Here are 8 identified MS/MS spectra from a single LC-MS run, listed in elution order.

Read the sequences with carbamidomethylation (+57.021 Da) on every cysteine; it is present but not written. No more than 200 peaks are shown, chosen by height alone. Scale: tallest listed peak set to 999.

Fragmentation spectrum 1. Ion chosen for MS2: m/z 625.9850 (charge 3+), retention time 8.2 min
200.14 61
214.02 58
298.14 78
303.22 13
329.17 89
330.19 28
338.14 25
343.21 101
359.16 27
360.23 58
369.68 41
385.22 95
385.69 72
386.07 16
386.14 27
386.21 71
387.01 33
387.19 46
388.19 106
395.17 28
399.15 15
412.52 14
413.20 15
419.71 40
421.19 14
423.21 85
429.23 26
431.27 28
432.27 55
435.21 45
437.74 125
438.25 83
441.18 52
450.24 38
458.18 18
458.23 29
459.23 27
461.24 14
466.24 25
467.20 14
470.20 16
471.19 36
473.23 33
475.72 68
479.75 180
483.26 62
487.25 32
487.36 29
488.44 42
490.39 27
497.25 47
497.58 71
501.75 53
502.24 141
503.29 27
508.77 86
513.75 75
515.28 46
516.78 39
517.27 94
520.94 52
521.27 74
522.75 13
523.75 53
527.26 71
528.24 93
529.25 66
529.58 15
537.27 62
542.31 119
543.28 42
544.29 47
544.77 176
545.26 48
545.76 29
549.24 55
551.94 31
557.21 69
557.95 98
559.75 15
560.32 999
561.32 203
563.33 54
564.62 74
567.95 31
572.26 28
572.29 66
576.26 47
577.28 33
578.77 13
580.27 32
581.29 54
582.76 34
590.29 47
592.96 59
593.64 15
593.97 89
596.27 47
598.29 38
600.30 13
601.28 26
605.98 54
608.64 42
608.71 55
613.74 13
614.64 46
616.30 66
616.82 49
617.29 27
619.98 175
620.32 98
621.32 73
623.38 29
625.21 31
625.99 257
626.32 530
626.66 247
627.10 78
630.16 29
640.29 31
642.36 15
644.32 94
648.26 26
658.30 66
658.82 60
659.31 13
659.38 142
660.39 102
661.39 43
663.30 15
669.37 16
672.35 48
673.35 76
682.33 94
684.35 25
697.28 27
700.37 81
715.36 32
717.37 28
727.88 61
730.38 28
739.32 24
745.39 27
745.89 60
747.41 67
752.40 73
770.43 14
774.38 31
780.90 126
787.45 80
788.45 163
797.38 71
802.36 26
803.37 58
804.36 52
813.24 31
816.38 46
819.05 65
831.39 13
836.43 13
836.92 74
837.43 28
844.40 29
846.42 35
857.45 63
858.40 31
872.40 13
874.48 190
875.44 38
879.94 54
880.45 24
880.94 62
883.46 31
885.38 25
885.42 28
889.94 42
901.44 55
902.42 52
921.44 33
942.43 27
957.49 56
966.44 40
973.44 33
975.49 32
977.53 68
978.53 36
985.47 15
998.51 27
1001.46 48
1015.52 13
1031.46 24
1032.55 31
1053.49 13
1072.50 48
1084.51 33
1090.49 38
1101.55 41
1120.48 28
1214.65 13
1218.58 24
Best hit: VSEAKEAEGTSQVEAGKR 99%
PTMs: none
Elemental formula: C76H130N24O31
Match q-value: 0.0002
Identified fragments: 560.32 (y5) | 626.32 (p³⁺ iso1) | 625.99 (p³⁺) | 561.32 (y5 iso1) | 874.48 (y8) | 479.75 (y9-NH3²⁺) | 619.98 (p-H2O³⁺) | 659.38 (y6) | 780.90 (y15²⁺) | 437.74 (y8²⁺) | 542.31 (y5-H2O) | 343.21 (y3-NH3) | 620.32 (p-H2O³⁺ iso1) | 385.22 (y7-H2O²⁺) | 644.32 (b6) | 787.45 (y7) | 298.14 (b3-H2O) | 521.27 (y15³⁺ iso1) | 836.92 (y16-NH3²⁺) | 572.29 (y11-H2O²⁺) | 857.45 (y8-NH3) | 658.82 (b13²⁺) | 592.96 (y17³⁺) | 360.23 (y3) | 901.44 (b9) | 581.29 (y11²⁺) | 879.94 (y17-H2O²⁺) | 520.94 (y15³⁺) | 616.82 (y12²⁺) | 1072.50 (b11-NH3) | 387.19 (b4) | 515.28 (b5) | 543.28 (y5-NH3) | 516.78 (y10²⁺) | 715.36 (b7) | 1032.55 (y10) | 458.23 (internal-EAKE) | 844.40 (b8) | 330.19 (y6²⁺) | 431.27 (y4) | 837.43 (y16-NH3²⁺ iso1) | 359.16 (internal-AEGT) | 745.39 (y14²⁺) | 429.23 (y8-NH3²⁺) | 642.36 (y6-NH3) | 770.43 (y7-NH3) | 303.22 (y2) | 836.43 (y16-H2O²⁺) | 1015.52 (y10-NH3)

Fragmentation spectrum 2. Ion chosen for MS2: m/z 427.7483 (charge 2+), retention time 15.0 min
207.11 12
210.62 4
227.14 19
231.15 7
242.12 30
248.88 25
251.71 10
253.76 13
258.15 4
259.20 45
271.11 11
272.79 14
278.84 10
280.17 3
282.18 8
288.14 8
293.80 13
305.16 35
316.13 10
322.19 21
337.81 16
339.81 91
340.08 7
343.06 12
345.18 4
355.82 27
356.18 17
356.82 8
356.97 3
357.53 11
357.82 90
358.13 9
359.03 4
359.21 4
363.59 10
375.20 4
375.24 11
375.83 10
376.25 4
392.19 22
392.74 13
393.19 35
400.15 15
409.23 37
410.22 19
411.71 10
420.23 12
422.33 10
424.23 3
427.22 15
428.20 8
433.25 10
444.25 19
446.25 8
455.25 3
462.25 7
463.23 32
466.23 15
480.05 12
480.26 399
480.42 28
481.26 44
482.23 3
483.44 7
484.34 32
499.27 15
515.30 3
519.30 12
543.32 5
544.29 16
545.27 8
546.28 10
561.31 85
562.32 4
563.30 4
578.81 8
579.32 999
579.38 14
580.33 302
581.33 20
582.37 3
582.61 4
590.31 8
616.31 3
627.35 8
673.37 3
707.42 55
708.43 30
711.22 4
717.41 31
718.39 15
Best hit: FKVASFR 98%
PTMs: none
Elemental formula: C41H63N11O9
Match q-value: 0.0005
Identified fragments: 579.32 (y5) | 480.26 (y4) | 580.33 (y5 iso1) | 561.31 (y5-H2O) | 707.42 (y6) | 481.26 (y4 iso1) | 305.16 (y2-NH3) | 463.23 (y4-NH3) | 708.43 (y6 iso1) | 392.19 (y3-NH3) | 322.19 (y2) | 581.33 (y5 iso2) | 375.24 (b3) | 462.25 (y4-H2O) | 258.15 (internal-VAS) | 562.32 (y5-H2O iso1) | 515.30 (b5-H2O)

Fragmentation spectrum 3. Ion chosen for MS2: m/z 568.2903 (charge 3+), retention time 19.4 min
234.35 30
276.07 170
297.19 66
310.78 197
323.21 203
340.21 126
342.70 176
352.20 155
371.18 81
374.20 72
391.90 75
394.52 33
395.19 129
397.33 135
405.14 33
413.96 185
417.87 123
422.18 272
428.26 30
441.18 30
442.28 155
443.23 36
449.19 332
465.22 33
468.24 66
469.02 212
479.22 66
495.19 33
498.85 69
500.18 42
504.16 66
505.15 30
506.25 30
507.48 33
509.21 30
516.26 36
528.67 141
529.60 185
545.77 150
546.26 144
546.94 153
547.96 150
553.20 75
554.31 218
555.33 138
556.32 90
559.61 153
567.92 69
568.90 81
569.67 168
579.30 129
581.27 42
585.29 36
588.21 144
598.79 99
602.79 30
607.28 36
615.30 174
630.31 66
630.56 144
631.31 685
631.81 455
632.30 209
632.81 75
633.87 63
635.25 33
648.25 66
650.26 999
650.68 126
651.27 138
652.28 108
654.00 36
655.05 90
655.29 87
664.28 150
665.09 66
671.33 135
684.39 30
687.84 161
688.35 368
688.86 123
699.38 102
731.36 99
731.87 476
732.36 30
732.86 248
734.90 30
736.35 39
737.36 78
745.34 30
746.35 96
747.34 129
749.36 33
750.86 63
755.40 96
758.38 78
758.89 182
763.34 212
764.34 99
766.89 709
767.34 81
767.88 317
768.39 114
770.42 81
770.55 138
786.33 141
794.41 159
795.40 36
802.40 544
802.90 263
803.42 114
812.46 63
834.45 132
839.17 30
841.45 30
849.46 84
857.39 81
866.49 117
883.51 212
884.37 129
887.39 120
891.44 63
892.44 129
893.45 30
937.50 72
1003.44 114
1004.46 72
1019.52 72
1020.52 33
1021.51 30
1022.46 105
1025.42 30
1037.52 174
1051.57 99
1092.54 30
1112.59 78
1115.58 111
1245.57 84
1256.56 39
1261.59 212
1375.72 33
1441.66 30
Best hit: VAASIGNAQKLPMCDK 99%
PTMs: only the fixed ones
Elemental formula: C71H123N21O23S2
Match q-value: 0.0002
Identified fragments: 650.26 (y5) | 766.89 (y14²⁺) | 631.31 (y11²⁺) | 802.40 (y15²⁺) | 631.81 (y11²⁺ iso1) | 422.18 (y3) | 763.34 (y6) | 1261.59 (y11) | 632.30 (y11²⁺ iso2) | 687.84 (y12²⁺) | 794.41 (b9-H2O) | 545.77 (y9²⁺) | 651.27 (y5 iso1) | 731.36 (y13²⁺) | 764.34 (y6 iso1) | 758.38 (y14-NH3²⁺) | 553.20 (y4) | 632.81 (y11²⁺ iso3) | 504.16 (internal-PMCD) | 891.44 (y7) | 795.40 (b9-NH3) | 405.14 (y3-NH3) | 602.79 (y10²⁺) | 745.34 (y6-H2O)

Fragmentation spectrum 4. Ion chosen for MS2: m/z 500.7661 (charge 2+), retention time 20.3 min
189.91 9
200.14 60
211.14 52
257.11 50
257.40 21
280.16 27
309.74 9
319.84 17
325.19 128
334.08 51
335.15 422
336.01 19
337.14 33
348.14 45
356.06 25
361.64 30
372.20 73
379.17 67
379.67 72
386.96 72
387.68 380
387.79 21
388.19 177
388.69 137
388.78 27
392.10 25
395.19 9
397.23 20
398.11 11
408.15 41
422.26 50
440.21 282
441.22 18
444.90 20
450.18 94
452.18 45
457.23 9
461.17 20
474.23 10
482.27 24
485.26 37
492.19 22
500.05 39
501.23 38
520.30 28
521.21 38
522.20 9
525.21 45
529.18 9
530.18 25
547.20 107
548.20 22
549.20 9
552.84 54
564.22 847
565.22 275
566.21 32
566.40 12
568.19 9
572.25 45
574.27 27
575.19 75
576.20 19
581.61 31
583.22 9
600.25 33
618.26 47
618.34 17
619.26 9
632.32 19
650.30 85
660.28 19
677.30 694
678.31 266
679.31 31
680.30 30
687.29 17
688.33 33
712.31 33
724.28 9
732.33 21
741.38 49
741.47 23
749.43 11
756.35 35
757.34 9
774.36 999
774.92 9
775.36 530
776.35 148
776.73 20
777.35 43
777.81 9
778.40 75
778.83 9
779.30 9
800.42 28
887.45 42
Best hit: LLPLNDCR 99%
PTMs: only the fixed ones
Elemental formula: C42H73N13O13S
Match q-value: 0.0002
Identified fragments: 774.36 (y6) | 564.22 (y4) | 677.30 (y5) | 775.36 (y6 iso1) | 335.15 (y2) | 387.68 (y6²⁺) | 440.21 (internal-PLND) | 565.22 (y4 iso1) | 678.31 (y5 iso1) | 776.35 (y6 iso2) | 325.19 (internal-PLN) | 547.20 (y4-NH3) | 450.18 (y3) | 379.17 (y6-NH3²⁺) | 211.14 (internal-LP) | 887.45 (y7) | 756.35 (y6-H2O) | 679.31 (y5 iso2) | 548.20 (y4-NH3 iso1) | 660.28 (y5-NH3) | 441.22 (internal-PLND iso1) | 549.20 (y4-NH3 iso2)

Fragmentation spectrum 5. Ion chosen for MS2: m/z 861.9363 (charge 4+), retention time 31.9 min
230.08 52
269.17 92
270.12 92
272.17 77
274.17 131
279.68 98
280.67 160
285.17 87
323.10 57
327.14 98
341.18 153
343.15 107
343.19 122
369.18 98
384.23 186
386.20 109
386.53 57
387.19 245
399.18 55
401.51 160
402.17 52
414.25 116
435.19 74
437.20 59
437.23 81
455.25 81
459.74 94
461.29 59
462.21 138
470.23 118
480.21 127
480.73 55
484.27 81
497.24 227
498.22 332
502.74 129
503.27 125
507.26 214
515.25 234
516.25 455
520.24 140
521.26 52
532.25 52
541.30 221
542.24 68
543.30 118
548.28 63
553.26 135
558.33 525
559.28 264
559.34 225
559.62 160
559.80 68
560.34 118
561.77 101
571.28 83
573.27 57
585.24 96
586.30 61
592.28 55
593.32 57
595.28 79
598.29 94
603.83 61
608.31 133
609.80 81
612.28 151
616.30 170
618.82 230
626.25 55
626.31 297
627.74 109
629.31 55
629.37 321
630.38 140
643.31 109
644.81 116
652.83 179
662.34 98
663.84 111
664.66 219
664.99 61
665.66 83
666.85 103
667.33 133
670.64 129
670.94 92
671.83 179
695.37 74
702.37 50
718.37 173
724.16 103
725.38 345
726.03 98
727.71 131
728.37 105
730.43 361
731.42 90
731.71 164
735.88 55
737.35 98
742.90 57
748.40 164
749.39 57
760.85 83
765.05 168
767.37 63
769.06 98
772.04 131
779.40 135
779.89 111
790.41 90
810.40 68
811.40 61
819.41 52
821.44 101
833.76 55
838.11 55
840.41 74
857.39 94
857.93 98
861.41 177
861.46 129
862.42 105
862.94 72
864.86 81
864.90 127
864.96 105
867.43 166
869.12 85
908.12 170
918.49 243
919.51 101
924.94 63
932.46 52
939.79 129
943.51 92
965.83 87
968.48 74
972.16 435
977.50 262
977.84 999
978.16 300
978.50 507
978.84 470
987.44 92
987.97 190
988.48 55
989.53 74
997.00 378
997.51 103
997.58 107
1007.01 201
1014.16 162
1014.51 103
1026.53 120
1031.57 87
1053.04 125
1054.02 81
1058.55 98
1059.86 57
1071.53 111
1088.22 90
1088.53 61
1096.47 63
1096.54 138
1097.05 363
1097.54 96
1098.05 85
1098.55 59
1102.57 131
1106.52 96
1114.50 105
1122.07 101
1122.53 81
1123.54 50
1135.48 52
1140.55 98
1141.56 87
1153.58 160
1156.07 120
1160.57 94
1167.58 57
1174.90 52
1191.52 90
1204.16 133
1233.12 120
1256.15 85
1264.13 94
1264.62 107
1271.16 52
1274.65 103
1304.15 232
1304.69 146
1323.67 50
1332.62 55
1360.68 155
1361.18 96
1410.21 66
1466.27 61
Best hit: LGTDQPLDQATISLQMGTNKGASQAGMTAPGTKR 90%
PTMs: none
Elemental formula: C142H242N44O51S2
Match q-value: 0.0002
From protein: Calponin-1 (CNN1, Q7YRL2)
Identified fragments: 558.33 (y5) | 730.43 (y7) | 725.38 (b7) | 498.22 (b5-NH3) | 629.37 (y6) | 559.28 (y11²⁺) | 977.50 (y29³⁺) | 387.19 (b4) | 918.49 (y9) | 515.25 (b5) | 497.24 (b5-H2O) | 559.34 (y5 iso1) | 541.30 (y5-NH3) | 664.66 (y20³⁺) | 987.97 (y20-NH3²⁺) | 384.23 (internal-PGTK) | 1360.68 (y27²⁺) | 630.38 (y6 iso1) | 1096.54 (y22²⁺) | 779.40 (y16-NH3²⁺) | 1053.04 (y21²⁺) | 1156.07 (b23-NH3²⁺) | 560.34 (y5 iso2) | 1264.62 (b25²⁺ iso1) | 279.68 (y5²⁺) | 369.18 (b4-H2O) | 769.06 (y23³⁺) | 857.93 (y18-H2O²⁺) | 1058.55 (y31³⁺) | 1140.55 (b11) | 1361.18 (y27²⁺ iso1) | 459.74 (y9²⁺) | 1264.13 (b25²⁺) | 1141.56 (b11 iso1) | 869.12 (y26³⁺) | 1122.53 (b11-H2O) | 595.28 (b6-NH3) | 840.41 (b8) | 968.48 (b9) | 989.53 (y10) | 461.29 (y4) | 819.41 (y32⁴⁺) | 932.46 (y19²⁺) | 702.37 (y21³⁺) | 1123.54 (b11-H2O iso1) | 1323.67 (b13-NH3)

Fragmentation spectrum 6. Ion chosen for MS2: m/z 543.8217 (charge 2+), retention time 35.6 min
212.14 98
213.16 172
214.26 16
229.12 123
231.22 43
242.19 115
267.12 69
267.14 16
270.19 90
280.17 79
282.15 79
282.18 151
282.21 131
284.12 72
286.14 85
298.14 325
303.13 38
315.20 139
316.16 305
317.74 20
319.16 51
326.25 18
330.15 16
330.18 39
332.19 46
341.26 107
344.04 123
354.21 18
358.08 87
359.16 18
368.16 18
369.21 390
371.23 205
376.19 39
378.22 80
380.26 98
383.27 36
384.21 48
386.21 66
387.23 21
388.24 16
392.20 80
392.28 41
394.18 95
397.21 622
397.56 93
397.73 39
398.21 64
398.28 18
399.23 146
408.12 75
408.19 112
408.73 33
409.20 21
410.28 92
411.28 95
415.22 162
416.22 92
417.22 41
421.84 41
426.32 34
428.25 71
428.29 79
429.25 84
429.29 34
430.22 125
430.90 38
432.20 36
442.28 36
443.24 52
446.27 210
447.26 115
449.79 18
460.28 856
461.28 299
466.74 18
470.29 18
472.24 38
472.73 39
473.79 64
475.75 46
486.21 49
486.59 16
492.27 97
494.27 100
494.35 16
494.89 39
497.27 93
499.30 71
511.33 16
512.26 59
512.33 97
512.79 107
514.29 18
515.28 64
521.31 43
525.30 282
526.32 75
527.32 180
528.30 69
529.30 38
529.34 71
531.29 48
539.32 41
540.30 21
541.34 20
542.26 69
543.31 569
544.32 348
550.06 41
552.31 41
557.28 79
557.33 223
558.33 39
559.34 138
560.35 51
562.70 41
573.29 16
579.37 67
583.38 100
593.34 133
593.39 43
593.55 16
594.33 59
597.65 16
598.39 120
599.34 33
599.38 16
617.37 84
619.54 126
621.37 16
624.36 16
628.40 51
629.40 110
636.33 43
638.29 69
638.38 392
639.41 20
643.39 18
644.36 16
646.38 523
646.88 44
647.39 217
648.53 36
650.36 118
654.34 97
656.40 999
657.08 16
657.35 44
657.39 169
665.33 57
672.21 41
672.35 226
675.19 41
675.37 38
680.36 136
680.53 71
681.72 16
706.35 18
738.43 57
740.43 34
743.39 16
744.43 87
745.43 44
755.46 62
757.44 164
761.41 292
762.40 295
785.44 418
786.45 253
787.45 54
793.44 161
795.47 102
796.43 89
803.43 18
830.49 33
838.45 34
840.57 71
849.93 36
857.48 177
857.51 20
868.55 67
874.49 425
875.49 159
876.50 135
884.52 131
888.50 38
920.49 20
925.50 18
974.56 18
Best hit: LVLDSVKLEA 99%
PTMs: none
Elemental formula: C49H87N11O16
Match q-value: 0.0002
Identified fragments: 460.28 (y4) | 646.38 (y6) | 874.49 (y8) | 461.28 (y4 iso1) | 761.41 (y7) | 647.39 (y6 iso1) | 213.16 (b2) | 875.49 (y8 iso1) | 559.34 (y5) | 499.30 (b9²⁺) | 528.30 (b5) | 868.55 (b8) | 755.46 (b7) | 738.43 (b7-NH3) | 443.24 (y4-NH3) | 560.35 (y5 iso1) | 529.30 (b5 iso1) | 541.34 (y5-H2O) | 326.25 (b3) | 743.39 (y7-H2O)

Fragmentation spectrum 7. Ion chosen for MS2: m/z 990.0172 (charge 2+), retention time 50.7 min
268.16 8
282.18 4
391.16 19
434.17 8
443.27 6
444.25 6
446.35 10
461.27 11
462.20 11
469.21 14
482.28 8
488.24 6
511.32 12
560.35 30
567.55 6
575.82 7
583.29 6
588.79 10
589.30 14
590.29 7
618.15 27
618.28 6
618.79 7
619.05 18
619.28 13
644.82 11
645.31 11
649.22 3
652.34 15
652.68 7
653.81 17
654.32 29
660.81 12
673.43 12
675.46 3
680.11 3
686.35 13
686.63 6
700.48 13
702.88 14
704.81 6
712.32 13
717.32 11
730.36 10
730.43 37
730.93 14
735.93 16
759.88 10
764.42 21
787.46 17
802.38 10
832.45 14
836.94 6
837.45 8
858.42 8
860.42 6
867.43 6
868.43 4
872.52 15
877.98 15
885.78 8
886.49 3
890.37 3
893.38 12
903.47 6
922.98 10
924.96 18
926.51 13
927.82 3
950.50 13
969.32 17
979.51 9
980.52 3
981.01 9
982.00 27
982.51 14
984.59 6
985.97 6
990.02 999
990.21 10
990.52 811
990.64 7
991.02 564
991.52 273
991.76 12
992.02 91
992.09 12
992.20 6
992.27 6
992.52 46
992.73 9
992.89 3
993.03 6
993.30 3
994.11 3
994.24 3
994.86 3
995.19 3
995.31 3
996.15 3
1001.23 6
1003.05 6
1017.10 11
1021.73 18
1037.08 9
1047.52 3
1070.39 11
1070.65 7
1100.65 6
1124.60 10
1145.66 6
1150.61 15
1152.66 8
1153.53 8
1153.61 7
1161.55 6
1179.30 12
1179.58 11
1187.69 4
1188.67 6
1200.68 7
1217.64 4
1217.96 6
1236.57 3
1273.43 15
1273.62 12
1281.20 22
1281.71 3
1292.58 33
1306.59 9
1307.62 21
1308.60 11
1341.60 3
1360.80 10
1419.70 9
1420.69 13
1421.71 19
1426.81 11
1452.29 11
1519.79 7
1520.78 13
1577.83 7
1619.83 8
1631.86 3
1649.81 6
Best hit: EMSGDVRDVFVAIVQSVK 90%
PTMs: none
Elemental formula: C86H143N23O28S
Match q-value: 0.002
Identified fragments: 990.02 (p²⁺) | 990.52 (p²⁺ iso1) | 991.02 (p²⁺ iso2) | 991.52 (p²⁺ iso3) | 730.43 (y13²⁺) | 560.35 (y5) | 653.81 (b12²⁺) | 730.93 (y13²⁺ iso1) | 1420.69 (b13 iso1) | 673.43 (y6) | 461.27 (y4) | 759.88 (b14²⁺) | 1360.80 (y12) | 1306.59 (b12) | 981.01 (p-H2O²⁺) | 1419.70 (b13) | 858.42 (b16-H2O²⁺) | 618.28 (b11²⁺) | 443.27 (y4-H2O) | 444.25 (y4-NH3) | 867.43 (b16²⁺) | 1187.69 (y11-NH3) | 890.37 (b8)

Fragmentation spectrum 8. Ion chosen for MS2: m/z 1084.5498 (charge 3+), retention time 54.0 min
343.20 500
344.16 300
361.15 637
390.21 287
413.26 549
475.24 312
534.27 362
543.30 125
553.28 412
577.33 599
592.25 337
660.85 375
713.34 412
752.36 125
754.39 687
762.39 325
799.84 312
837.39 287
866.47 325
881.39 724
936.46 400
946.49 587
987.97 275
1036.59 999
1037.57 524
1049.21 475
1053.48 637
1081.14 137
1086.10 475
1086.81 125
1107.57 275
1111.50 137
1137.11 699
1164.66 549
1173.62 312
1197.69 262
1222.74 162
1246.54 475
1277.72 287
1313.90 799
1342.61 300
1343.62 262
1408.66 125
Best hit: MTQIMFETFNVPAMYVAIQAVLSLYASGR 90%
PTMs: none
Elemental formula: C148H231N35O41S3
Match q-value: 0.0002
Identified fragments: 1036.59 (y10) | 881.39 (b7) | 361.15 (b3) | 343.20 (internal-TQI) | 553.28 (y5) | 866.47 (y8) | 1342.61 (b11) | 390.21 (y4) | 1277.72 (y12) | 1343.62 (b11 iso1) | 1111.50 (b9-H2O) | 752.36 (b6)

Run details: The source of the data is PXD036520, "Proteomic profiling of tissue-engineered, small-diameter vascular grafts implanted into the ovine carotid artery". Source organism: Ovis aries. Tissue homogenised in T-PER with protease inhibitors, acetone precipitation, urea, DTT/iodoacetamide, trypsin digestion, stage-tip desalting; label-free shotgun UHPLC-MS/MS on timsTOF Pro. Digestion of the proteins employed trypsin. Source instrument: timsTOF Pro.